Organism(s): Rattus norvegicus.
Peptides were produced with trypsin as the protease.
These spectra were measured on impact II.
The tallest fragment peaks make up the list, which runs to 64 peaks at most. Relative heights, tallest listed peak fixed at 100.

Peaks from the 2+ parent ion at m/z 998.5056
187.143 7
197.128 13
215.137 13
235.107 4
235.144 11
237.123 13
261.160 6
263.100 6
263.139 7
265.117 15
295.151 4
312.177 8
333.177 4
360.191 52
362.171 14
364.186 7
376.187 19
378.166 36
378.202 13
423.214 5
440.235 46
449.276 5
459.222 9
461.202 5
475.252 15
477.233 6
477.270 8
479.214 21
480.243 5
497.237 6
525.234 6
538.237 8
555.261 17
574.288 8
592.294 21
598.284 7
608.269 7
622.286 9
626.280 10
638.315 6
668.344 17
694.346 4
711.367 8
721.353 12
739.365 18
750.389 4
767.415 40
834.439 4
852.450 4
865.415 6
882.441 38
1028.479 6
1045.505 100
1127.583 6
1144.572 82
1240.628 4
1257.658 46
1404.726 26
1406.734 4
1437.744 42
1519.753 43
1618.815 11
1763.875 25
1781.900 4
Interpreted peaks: 1045.505 (y(8)) | 1144.572 (y(9)) | 360.191 (b(3)-18) | 440.235 (y(3)) | 1257.658 (y(10)) | 1519.753 (y(12)) | 767.415 (y(6)) | 882.441 (y(7)) | 378.166 (int. YVD) | 1404.726 (y(11)) | 1763.875 (y(14)-18) | 479.214 (int. TYVD) | 592.294 (b(5)) | 376.187 (int. DFL) | 739.365 (b(6)) | 668.344 (y(5)) | 555.261 (y(4)) | 475.252 (int. VDFL) | 265.117 (int. TY) | 362.171 (int. VDF) | 237.123 (int. TY-28) | 378.202 (b(3)) | 215.137 (b(2)) | 197.128 (b(2)-18) | 721.353 (b(6)-18) | 1618.815 (y(13)) | 235.144 (int. YV-28) | 538.237 (y(4)-17) | 477.270 (b(4)) | 711.367 (a(6)) | 312.177 (y(2)) | 574.288 (b(5)-18) | 187.143 (a(2)) | 263.139 (int. YV) | 364.186 (int. TYV) | 263.100 (int. DF) | 1028.479 (y(8)-17) | 477.233 (int. VYDV) | 261.160 (int. FL) | 525.234 (int. YVDF) | 865.415 (y(7)-17) | 449.276 (a(4)) | 423.214 (y(3)-17) | 694.346 (y(11)-17^2) | 235.107 (int. DF-28) | 750.389 (y(6)-17) | 834.439 (b(7)-18) | 295.151 (y(2)-17) | 852.450 (b(7)) | 1240.628 (y(10)-17)
Putative IDs: {"ITYVDFLVYDVLDQHR": "99%"}
Molecular formula: C93H138N22O27
Bonds covered: 13 of 15
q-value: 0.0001
Precursor neutral mass: 1994.997 Da
Residues the ladder does not order: I1-T2, H15-R16